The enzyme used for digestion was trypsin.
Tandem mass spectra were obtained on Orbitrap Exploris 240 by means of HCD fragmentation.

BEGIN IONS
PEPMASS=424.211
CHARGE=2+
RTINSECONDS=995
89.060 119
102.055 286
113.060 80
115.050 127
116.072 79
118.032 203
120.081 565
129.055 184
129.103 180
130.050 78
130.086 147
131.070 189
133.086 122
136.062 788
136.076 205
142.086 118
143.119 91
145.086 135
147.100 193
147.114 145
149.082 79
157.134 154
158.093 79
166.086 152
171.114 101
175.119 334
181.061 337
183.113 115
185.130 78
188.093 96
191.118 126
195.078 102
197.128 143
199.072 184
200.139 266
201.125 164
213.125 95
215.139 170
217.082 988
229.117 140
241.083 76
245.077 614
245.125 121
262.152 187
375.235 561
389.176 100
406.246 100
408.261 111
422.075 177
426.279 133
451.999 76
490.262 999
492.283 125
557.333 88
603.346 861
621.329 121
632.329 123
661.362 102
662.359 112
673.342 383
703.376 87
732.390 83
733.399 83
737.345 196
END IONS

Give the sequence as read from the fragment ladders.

The neutral mass calculated from the precursor m/z 424.211 and charge 2+ is 846.407 Da.

y ladder (C-terminus first), start = water + proton (19.018):
y1 175.119: +156.101 = R
y2 262.152: +87.033 = S
y3 375.235: +113.083 = L/I
y4 490.262: +115.027 = D
y5 603.346: +113.084 = L/I
y6 732.390: +129.044 = E
End of the y ladder to MH+: 115.02 = D

The match is DEIDISR (calculated mass 846.408 Da). The steps do not tell L from I, so the letters chosen there are not shown by the ladders.

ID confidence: 0.99
Explained peaks:
175.119  y1
262.152  y2
375.235  y3
490.262  y4
603.346  y5
732.390  y6
245.077  b2
158.093  y1-NH3
245.125  y2-NH3
217.082  a2
102.055  imm(E)